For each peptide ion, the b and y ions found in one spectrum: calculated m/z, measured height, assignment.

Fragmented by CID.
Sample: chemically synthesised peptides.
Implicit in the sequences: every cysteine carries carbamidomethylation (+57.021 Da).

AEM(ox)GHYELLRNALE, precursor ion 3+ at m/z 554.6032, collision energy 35
201.087   5 "b2" | 301.666   8 "y5++" | 348.122   2 "b3"
358.208   8 "y6++" | 405.144   3 "b4" | 414.751   3 "y7++"
417.658   51 "b7++" | 474.200   21 "b8++" | 479.272   1 "y8++"
530.742   44 "b9++" | 602.326   100 "y5" | 629.333   2 "y10++"
657.844   9 "y11++" | 665.814   1 "b11++" | 705.266   2 "b6"
715.410   15 "y6" | 731.361   47 "y12++" | 795.883   1 "y13++"
828.494   4 "y7" | 834.309   8 "b7" | 947.393   27 "b8"
1060.477   10 "b9"

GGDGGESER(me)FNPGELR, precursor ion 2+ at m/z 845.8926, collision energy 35
288.203   6 "y2" | 501.778   10 "y8++" | 566.299   1 "y9++"
571.320   6 "y5" | 609.815   16 "y10++" | 674.336   1 "y11++"
685.363   3 "y6" | 702.847   2 "y12++" | 731.358   100 "y13++"
788.871   8 "y14++" | 817.382   6 "y15++" | 832.431   4 "y7"
1002.548   1 "y8" | 1120.465   5 "b11" | 1274.540   1 "b13"
1403.582   10 "b14" | 1404.687   2 "y12" | 1516.666   2 "b15"

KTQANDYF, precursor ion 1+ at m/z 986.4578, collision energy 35
329.150   1 "y2" | 358.208   3 "b3" | 429.246   11 "b4"
543.289   10 "b5" | 558.219   4 "y4" | 629.257   4 "y5"
658.315   100 "b6" | 757.315   11 "y6" | 821.379   82 "b7"
858.363   17 "y7"

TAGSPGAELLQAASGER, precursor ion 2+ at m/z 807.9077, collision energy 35
317.146   3 "b4" | 361.183   6 "y3" | 448.215   14 "y4"
519.252   12 "y5" | 542.257   1 "b7" | 590.289   18 "y6"
649.839   100 "y13++" | 671.299   2 "b8" | 693.355   9 "y14++"
718.348   20 "y7" | 721.865   9 "y15++" | 757.384   1 "y16++"
784.384   4 "b9" | 831.432   17 "y8" | 897.468   5 "b10"
944.516   12 "y9" | 1025.526   5 "b11" | 1073.559   11 "y10"
1096.563   4 "b12" | 1144.596   3 "y11" | 1167.600   5 "b13"
1201.617   4 "y12" | 1254.632   2 "b14" | 1298.670   29 "y13"
1440.697   2 "b16" | 1442.723   1 "y15"

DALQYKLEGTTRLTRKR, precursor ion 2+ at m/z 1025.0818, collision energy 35
591.277   3 "b5" | 673.447   1 "y5" | 811.478   1 "y13++"
832.456   3 "b7" | 873.979   9 "b15++" | 875.508   4 "y14++"
930.596   12 "y7" | 938.026   100 "b16++" | 961.499   17 "b8"
967.568   78 "y16++" | 1018.520   1 "b9" | 1088.665   13 "y9"
1376.717   1 "b12" | 1875.045   3 "b16"

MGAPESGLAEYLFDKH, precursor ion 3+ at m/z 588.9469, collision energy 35
189.069   4 "b2" | 260.106   15 "b3" | 284.172   2 "y2"
411.711   1 "y6++" | 486.202   2 "b5" | 546.267   1 "y4"
568.293   3 "y9++" | 573.234   10 "b6" | 596.803   1 "y10++"
640.320   4 "y11++" | 704.841   3 "y12++" | 753.367   84 "y13++"
788.886   22 "y14++" | 817.396   100 "y15++" | 822.414   1 "y6"

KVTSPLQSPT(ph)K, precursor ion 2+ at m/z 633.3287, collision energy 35
228.171   9 "b2" | 257.155   3 "b5++" | 313.697   3 "b6++"
328.127   4 "y2" | 329.218   9 "b3" | 377.181   3 "y6++"
416.250   15 "b4" | 425.180   15 "y3" | 469.223   9 "y8++"
469.769   9 "b9++" | 512.212   21 "y4" | 513.303   10 "b5"
519.747   7 "y9++" | 560.276   100 "b10++" | 569.281   60 "y10++"
626.387   12 "b6" | 640.270   3 "y5" | 753.354   7 "y6"
754.446   16 "b7" | 841.478   16 "b8" | 850.407   30 "y7"
937.439   16 "y8" | 938.531   10 "b9" | 1038.487   35 "y9"
1119.545   14 "b10" | 1137.555   28 "y10"

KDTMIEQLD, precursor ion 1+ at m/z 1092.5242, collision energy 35
476.217   2 "b4" | 589.301   14 "b5" | 617.314   2 "y5"
718.344   22 "b6" | 846.403   26 "b7" | 849.402   3 "y7"
959.487   100 "b8"

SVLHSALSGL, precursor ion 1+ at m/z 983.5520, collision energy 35
437.251   14 "b4" | 460.277   2 "y5" | 524.283   19 "b5"
547.309   3 "y6" | 595.320   42 "b6" | 684.367   38 "y7"
708.404   100 "b7" | 795.436   80 "b8" | 797.452   25 "y8"
852.457   42 "b9" | 896.520   2 "y9"

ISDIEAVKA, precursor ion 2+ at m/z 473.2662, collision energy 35
201.123   38 "b2" | 218.150   54 "y2" | 316.150   15 "b3"
317.218   14 "y3" | 373.208   2 "y7++" | 388.255   16 "y4"
416.724   48 "y8++" | 429.234   90 "b4" | 517.298   41 "y5"
558.277   9 "b5" | 629.314   16 "b6" | 630.382   29 "y6"
728.383   93 "b7" | 745.409   100 "y7" | 832.441   49 "y8"
856.477   7 "b8"

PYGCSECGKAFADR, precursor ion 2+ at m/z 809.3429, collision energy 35
290.146   32 "y2" | 318.145   11 "b3" | 361.183   11 "y3"
382.706   5 "y7++" | 462.721   21 "y8++" | 478.175   21 "b4"
508.251   42 "y4" | 520.202   16 "b9++" | 555.721   11 "b10++"
565.208   21 "b5" | 570.759   58 "y10++" | 579.289   63 "y5"
629.255   5 "b11++" | 650.774   11 "y11++" | 664.774   21 "b12++"
679.285   89 "y12++" | 694.250   37 "b6" | 722.287   47 "b13++"
760.816   100 "y13++" | 764.405   74 "y7" | 854.281   11 "b7"
911.302   11 "b8" | 924.436   63 "y8" | 1039.397   21 "b9"
1053.478   21 "y9" | 1110.434   16 "b10" | 1140.510   53 "y10"
1257.503   5 "b11" | 1300.541   16 "y11" | 1357.562   32 "y12"
1443.567   42 "b13"

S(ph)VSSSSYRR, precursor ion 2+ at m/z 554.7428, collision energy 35
175.119   4 "y1" | 331.220   1 "y2" | 334.677   3 "y5++"
378.193   13 "y6++" | 421.709   92 "y7++" | 467.687   3 "b8++"
471.244   100 "y8++" | 494.283   2 "y3" | 528.170   2 "b5"
581.315   2 "y4" | 668.347   3 "y5" | 934.367   3 "b8"